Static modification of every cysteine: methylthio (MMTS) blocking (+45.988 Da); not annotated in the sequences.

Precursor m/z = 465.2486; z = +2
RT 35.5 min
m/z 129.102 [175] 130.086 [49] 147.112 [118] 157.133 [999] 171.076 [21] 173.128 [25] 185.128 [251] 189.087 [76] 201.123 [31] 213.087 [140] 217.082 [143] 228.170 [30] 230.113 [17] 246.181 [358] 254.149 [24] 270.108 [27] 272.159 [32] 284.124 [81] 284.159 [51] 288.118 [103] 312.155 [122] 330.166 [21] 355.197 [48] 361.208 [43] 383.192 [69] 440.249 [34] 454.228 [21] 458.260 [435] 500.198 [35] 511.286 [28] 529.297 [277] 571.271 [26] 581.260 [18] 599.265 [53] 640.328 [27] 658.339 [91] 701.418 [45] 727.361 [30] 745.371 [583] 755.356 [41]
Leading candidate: ALSEAPDVK (0.99)
Cleavages seen: 7 of 8
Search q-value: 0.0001
Order not fixed by the main ion series: A1-L2
Peak labels: y1-H2O at 129.10, y1-NH3 at 130.09, y1 at 147.11, a2 at 157.13, int(LS-CO) at 173.13, b2 at 185.13, int(SE-CO) at 189.09, int(LS) at 201.12, int(PD) at 213.09, int(SE) at 217.08, y2-H2O at 228.17, y2 at 246.18, b3-H2O at 254.15, int(SEA-H2O) at 270.11, b3 at 272.16, int(APD) at 284.12, int(SEA) at 288.12, int(PDV) at 312.16, int(LSE) at 330.17, y3 at 361.21, b4-H2O at 383.19, y4-H2O at 440.25, b5-H2O at 454.23, y4 at 458.26, y5-H2O at 511.29, y5 at 529.30, y6-H2O at 640.33, y6 at 658.34, y7-H2O at 727.36, y7 at 745.37

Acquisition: The sample was obtained from Marchantia polymorpha. Cleaved with trypsin. The mass spectrometer used was Orbitrap Exploris 480, with HCD as the fragmentation method.